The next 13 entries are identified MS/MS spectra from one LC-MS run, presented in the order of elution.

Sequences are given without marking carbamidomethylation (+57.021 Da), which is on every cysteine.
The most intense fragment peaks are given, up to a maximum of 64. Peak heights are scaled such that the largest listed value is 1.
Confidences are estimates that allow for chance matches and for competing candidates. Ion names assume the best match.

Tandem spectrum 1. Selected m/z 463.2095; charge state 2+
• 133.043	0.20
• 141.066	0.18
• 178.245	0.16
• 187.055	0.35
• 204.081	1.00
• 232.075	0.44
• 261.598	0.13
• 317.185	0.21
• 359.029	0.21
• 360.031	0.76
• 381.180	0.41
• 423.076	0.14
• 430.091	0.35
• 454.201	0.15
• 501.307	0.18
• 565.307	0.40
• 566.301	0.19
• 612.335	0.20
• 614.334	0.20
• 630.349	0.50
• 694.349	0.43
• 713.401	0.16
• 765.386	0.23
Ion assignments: a1 133.043, a2 204.081, b2 232.075, y3-64 317.185, y3 381.180, parent-18^2 454.201, y5-64 501.307, y5 565.307, y6-64 630.349, y6 694.349, y7 765.386
Rank 1: CAEAIM[+15.9949]SK
How sure: 99%
Cleavages seen: 4 of 7

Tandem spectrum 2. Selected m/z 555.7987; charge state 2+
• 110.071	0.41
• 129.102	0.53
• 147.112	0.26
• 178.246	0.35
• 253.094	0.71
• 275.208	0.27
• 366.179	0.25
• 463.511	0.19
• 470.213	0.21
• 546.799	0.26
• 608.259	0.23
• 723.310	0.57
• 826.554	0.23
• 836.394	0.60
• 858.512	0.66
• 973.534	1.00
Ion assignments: immonium H 110.071, y1-18 129.102, y1 147.112, b2 253.094, y2 275.208, b3 366.179, parent-18^2 546.799, b6 723.310, b7 836.394, y7 858.512, y8 973.534
Rank 1: HDLENNLKK
How sure: 99%
Cleavages seen: 6 of 8

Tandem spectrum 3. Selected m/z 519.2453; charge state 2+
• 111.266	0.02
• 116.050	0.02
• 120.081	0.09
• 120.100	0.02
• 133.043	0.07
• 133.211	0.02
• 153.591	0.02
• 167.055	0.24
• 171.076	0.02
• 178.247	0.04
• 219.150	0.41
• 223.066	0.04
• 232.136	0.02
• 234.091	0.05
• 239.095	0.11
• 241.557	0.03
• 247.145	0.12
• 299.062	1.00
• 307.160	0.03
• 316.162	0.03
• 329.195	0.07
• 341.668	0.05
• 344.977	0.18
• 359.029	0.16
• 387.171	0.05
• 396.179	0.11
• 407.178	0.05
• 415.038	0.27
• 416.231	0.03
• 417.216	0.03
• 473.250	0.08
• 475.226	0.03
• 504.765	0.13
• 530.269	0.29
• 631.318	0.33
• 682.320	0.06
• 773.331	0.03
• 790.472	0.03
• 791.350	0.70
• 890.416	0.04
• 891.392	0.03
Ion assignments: immonium F 120.081, immonium C(cam) 133.043, a2 219.150, b2 247.145, y7-18^2 307.160, y7^2 316.162, y3 329.195, y8-18^2 387.171, y8^2 396.179, b3 407.178, y4 416.231, y5 473.250, y6 530.269, y7 631.318, y8-18 773.331, y8 791.350, y9 890.416
Rank 1: FVCTGGSPGR
How sure: 99%
Cleavages seen: 7 of 9

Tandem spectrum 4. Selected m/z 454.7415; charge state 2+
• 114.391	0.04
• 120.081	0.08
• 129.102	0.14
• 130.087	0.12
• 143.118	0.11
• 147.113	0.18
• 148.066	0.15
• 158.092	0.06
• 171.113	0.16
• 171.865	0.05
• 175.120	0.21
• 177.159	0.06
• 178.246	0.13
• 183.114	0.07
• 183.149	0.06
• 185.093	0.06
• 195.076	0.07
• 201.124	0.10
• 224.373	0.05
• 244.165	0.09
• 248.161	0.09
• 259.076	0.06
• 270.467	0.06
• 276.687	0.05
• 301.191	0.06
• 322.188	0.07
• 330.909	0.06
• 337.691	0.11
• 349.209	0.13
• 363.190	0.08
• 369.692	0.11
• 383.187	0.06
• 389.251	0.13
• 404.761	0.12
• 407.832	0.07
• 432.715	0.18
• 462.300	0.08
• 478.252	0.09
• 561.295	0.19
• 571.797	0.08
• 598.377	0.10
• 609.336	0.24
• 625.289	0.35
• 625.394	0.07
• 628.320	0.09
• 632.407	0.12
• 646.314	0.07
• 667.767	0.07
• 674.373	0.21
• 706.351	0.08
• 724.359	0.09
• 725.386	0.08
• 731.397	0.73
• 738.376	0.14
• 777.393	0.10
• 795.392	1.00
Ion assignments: y1-18 129.102, y1-17 130.087, a2 143.118, y1 147.113, b2 171.113, y2 248.161, y6-64^2 337.691, y3 349.209, y6^2 369.692, y4 478.252, y5 625.289, y6-64 674.373, y7-64 731.397, y6 738.376, y7 795.392
Rank 1: LGLM[+15.9949]ETTK
How sure: 99%
Cleavages seen: 7 of 7

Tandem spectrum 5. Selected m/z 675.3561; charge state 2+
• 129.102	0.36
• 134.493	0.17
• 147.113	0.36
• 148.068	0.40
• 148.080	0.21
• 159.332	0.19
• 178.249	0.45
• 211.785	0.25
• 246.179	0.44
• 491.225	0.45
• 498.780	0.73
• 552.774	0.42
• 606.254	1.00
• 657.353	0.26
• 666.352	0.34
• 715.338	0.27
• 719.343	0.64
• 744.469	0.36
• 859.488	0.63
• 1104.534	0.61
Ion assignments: y1-18 129.102, y1 147.113, y2 246.179, b4 491.225, y8^2 498.780, b9^2 552.774, b5 606.254, parent-18^2 666.352, b6 719.343, y6 744.469, y7 859.488, b9 1104.534
Rank 1: [-17.0265]-QELHDLKQEVK
How sure: 99%
Cleavages seen: 6 of 10

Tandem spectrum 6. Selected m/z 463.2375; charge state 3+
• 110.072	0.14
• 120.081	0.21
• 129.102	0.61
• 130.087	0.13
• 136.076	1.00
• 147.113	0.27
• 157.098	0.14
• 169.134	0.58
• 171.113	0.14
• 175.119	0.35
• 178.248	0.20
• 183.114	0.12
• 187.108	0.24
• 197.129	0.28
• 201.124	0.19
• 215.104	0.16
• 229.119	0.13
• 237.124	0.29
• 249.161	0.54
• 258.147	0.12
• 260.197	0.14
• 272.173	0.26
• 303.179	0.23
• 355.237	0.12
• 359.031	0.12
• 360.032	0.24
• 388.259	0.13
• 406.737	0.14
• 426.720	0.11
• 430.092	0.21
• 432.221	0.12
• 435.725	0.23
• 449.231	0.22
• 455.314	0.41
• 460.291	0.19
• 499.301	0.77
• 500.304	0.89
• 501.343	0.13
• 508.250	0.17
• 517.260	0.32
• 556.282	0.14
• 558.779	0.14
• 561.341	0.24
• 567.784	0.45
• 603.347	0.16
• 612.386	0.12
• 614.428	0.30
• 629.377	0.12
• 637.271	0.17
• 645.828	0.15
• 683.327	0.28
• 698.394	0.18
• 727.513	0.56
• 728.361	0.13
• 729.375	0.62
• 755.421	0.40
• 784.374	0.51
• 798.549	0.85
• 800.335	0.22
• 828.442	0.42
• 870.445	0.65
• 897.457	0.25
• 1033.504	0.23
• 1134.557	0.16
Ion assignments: immonium H 110.072, immonium Y 136.076, y1 175.119, a2 249.161, y2 303.179, y3 432.221, y7^2 449.231, y9^2 556.282, y5 683.327, y6 784.374, y7 897.457
Rank 1: YLDVLTNHEQR
How sure: 99%
Cleavages seen: 7 of 10
Likely co-fragmented peptide: KALLLQLK (2+, m/z 463.82): y1 147.113, y2 260.197, y3 388.259, y4 501.343, y5 614.428, y6 727.513, y7 798.549

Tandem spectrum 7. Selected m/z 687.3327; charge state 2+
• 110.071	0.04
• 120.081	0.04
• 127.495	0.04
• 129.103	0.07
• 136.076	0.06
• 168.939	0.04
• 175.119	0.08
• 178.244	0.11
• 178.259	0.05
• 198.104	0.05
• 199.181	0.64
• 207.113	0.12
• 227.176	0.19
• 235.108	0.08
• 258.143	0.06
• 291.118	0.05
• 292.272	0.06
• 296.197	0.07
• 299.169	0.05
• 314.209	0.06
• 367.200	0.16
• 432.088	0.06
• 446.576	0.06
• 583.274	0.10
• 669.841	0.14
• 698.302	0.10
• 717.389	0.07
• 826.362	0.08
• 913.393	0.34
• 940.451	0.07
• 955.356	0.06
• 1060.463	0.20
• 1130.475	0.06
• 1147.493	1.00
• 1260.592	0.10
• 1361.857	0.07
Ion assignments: immonium F 120.081, y1-18 129.103, immonium Y 136.076, a2 199.181, internal SF-28 207.113, b2 227.176, internal SF 235.108, b3-18 296.197, b3 314.209, y3 367.200, y5 583.274, y6 698.302, y7 826.362, y8 913.393, y9 1060.463, y10-17 1130.475, y10 1147.493
Rank 1: IISFSQDTDGYK
How sure: 99%
Cleavages seen: 7 of 11

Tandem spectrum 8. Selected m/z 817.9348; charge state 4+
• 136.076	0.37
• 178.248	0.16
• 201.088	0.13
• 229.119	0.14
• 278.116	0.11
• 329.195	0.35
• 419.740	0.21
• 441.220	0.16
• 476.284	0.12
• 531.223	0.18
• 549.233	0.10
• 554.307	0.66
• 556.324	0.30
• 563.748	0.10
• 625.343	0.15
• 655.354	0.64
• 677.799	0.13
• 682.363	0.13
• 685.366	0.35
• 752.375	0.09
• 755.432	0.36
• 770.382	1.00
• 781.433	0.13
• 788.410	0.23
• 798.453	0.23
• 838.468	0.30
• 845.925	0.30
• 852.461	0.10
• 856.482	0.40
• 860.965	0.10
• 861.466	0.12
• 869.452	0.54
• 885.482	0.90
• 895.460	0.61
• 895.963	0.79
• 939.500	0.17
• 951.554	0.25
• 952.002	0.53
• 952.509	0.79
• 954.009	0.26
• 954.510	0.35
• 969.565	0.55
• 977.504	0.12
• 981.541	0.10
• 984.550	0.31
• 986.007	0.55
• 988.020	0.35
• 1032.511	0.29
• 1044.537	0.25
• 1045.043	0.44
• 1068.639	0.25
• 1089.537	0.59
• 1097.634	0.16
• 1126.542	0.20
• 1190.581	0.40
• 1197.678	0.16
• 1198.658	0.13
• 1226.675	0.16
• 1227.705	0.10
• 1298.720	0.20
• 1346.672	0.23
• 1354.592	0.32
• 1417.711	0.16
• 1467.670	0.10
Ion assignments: immonium Y 136.076, internal EA 201.088, internal EV 229.119, y3 329.195, b8-18^2 419.740, internal PPM[+15.9949]V 441.220, b9-18^2 476.284, y5 554.307, internal PPM[+15.9949]VIA 625.343, y6 655.354, y7-18 752.375, b7 755.432, y7 770.382, b8-18 838.468, b8 856.482, b16-18^2 860.965, b16-17^2 861.466, y8 869.452, b9-18 951.554, y19-64^2 954.009, y19-64^2 isotope 954.510, b9 969.565, b19-18^2 981.541, y19^2 986.007, y9 1032.511, b10 1068.639, y10 1089.537, y11 1190.581, b11 1197.678, b12 1298.720, y13 1346.672, y14 1417.711
Rank 1: KEVVEAVTIVETPPM[+15.9949]VIAGVTGYVDTPQGPR
How sure: 99%
Cleavages seen: 16 of 30

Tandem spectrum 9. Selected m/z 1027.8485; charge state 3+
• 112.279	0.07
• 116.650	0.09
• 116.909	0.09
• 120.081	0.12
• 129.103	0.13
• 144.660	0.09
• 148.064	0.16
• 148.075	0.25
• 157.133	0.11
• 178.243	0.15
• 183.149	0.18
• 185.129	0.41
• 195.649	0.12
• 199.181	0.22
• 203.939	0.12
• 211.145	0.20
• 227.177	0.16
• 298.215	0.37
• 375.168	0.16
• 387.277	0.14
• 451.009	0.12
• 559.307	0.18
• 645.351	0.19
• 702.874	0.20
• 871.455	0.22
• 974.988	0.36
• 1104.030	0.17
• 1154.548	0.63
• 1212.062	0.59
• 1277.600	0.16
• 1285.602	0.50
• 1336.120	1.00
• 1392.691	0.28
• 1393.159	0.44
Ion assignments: immonium F 120.081, a2 157.133, b2 185.129, internal LI-28 199.181, internal LI 227.177, b3 298.215, y3 387.277, y11^2 645.351, y12^2 702.874, y8 871.455, b17^2 974.988, y19^2 1104.030, b20^2 1154.548, y21^2 1212.062, y22^2 1285.602, y23^2 1336.120
Rank 1: LALITFDTEEGCVLDDRYVPSGNEVIR
How sure: 90%
Cleavages seen: 12 of 26

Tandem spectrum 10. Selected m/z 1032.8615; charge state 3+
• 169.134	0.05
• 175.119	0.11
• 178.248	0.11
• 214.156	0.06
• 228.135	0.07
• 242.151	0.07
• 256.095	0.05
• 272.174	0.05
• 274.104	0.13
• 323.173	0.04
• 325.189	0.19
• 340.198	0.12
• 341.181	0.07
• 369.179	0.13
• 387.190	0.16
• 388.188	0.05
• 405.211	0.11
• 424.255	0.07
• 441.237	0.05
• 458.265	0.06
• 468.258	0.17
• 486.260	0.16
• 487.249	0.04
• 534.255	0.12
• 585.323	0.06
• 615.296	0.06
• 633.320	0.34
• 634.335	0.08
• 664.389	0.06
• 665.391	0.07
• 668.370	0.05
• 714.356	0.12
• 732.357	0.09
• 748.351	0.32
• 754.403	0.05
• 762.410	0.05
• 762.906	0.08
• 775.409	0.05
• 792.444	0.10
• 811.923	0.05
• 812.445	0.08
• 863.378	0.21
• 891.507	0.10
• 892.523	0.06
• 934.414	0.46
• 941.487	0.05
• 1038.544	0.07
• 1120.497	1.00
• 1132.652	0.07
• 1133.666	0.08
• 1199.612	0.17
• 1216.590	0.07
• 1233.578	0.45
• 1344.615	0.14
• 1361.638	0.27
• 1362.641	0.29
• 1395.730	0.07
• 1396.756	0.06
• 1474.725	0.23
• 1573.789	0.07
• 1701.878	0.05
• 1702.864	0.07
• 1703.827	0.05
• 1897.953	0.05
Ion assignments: y1 175.119, internal LQ-28 214.156, internal VQ 228.135, internal LQ 242.151, b3-18 256.095, b3 274.104, internal QPV 325.189, internal PNK 340.198, b4-18 369.179, b4 387.190, y3-17 388.188, y3 405.211, internal PVQV 424.255, a5 458.265, internal PNKQ 468.258, b5 486.260, y4 534.255, b6 585.323, y5 633.320, b7-18 714.356, b7 732.357, y6 748.351, b14^2 762.410, b14^2 isotope 762.906, b15^2 811.923, y7 863.378, y8 934.414, y9 1120.497, b11 1199.612, y10 1233.578, y11-17 1344.615, y11 1361.638, y11 isotope 1362.641, b13 1395.730, y12 1474.725, y13 1573.789, y16 1897.953
Rank 1: GDTLVVM[+15.9949]PNKQPVQVLQIWADDVETER
How sure: 99%
Cleavages seen: 19 of 26

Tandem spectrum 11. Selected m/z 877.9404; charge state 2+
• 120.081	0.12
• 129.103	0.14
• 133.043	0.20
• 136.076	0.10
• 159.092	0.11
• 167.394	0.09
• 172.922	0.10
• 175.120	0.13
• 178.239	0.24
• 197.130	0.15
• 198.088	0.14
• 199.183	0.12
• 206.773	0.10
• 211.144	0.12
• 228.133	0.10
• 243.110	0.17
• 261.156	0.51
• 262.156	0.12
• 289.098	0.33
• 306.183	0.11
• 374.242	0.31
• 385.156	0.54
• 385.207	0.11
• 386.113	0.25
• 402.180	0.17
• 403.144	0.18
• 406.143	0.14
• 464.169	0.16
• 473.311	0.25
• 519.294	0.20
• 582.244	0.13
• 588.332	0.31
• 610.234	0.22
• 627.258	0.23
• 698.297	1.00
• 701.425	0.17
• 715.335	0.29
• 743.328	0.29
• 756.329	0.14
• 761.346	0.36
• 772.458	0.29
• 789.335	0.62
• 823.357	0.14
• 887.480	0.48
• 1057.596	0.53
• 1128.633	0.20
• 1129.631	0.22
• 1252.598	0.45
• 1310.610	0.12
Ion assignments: y1-18 129.103, immonium C(cam) 133.043, a2 197.130, internal QN 243.110, y2 261.156, internal CQ 289.098, y3 374.242, b3 385.156, internal LCQ 402.180, internal CQN 403.144, y4 473.311, y5 588.332, b5-17 610.234, b5 627.258, b6 698.297, y6 701.425, y7 772.458, y8 887.480, y10 1057.596, y11 1128.633, y11 isotope 1129.631
Rank 1: [-17.0265]-QLCQNAGLDALDVLNK
How sure: 99%
Cleavages seen: 10 of 15

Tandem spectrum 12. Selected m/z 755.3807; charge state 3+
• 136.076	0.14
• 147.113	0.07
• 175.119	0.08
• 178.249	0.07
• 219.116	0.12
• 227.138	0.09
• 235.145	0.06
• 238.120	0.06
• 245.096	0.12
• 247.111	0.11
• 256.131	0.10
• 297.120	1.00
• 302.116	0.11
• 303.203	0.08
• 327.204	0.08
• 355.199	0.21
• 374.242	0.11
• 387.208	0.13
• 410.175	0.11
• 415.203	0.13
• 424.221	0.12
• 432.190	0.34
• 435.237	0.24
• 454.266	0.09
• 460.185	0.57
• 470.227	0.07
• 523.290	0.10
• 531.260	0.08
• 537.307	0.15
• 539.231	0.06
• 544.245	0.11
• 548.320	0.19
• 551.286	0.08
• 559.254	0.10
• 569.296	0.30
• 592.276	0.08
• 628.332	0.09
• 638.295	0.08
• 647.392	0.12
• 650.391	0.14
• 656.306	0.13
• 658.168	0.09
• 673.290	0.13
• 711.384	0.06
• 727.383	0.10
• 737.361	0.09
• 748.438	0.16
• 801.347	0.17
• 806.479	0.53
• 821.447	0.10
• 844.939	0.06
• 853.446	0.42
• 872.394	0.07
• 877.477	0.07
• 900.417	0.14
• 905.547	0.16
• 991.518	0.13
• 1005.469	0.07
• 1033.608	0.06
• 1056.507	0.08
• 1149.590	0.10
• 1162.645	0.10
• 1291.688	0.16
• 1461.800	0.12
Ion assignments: immonium Y 136.076, y1 147.113, internal PM[+15.9949] 245.096, b3 297.120, internal PM[+15.9949]G 302.116, y3 303.203, y4 374.242, internal PM[+15.9949]GI 415.203, a4 432.190, b4 460.185, a5 531.260, y5 537.307, internal PM[+15.9949]GIE 544.245, b5 559.254, b6-18 638.295, y6 650.391, b6 656.306, internal PM[+15.9949]GIEE 673.290, y8 806.479, y16-64^2 821.447, y16-17^2 844.939, y16^2 853.446, y9 905.547, y10 1033.608, y11 1162.645, y12 1291.688, y14 1461.800
Rank 1: [-17.0265]-QGQYVPM[+15.9949]GIEEQVGVIYAGVK
How sure: 99%
Cleavages seen: 15 of 20
Likely co-fragmented peptide: M[+15.9949]VYSIFDELSANETVLPYR (3+, m/z 755.04): y1 175.119, b2 247.111, b3 410.175, y3 435.237, y4 548.320, y5 647.392, y6 748.438, b7 872.394, y7 877.477, y8 991.518, y10 1149.590

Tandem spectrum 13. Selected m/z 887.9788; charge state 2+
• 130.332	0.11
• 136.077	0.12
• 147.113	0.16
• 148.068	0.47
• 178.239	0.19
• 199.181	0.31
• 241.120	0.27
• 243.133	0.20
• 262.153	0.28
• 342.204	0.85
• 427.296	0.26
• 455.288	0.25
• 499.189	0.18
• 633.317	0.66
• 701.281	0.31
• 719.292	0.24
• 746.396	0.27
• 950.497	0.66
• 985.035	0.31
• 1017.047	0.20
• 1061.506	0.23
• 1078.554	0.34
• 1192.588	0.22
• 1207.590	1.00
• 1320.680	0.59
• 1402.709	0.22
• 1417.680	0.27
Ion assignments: a2 199.181, internal IE 243.133, b3 342.204, a4 427.296, b4 455.288, y6 633.317, y7 746.396, y9 950.497, y10 1078.554, y11 1207.590, y12 1320.680
Rank 1: LIDIIEQGFIGLAGCR
How sure: 90%
Cleavages seen: 7 of 15

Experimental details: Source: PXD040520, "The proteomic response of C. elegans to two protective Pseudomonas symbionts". Sample: Caenorhabditis elegans. About 1,500 worms per replicate were lysed with SDS/guanidinium buffer, sonicated with glass beads, reduced, alkylated and digested by SP3. Label-free DDA HCD nanoLC-MS/MS used a 2 h gradient on a 50 cm C18 column with an Orbitrap Fusion Lumos. The digestion used trypsin. Instrument used: Orbitrap Fusion Lumos. Fragmentation used: HCD.